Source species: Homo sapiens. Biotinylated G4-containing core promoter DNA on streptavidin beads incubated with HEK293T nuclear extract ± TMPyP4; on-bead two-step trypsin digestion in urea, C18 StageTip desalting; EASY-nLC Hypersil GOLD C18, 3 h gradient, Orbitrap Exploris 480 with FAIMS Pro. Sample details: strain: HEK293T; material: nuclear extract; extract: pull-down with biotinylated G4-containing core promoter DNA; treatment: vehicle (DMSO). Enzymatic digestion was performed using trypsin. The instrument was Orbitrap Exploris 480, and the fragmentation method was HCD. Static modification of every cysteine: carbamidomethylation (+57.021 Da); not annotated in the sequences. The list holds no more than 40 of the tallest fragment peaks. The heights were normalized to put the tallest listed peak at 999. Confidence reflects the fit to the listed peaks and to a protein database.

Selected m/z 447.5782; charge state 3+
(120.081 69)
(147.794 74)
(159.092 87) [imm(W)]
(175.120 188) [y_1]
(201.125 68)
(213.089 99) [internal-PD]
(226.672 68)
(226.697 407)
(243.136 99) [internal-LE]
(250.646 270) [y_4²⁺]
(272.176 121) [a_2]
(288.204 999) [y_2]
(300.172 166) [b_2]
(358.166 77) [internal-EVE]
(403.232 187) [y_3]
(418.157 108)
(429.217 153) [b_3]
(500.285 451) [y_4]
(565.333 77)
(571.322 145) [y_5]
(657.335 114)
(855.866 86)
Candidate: WLEVEIAPDIR [99%]
Formula: C62H97N15O18 | Cleavages seen: 7 of 10 | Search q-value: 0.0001 | Measured neutral mass: 1339.713 Da | Order not fixed by the main ion series: W1-L2, V4-I6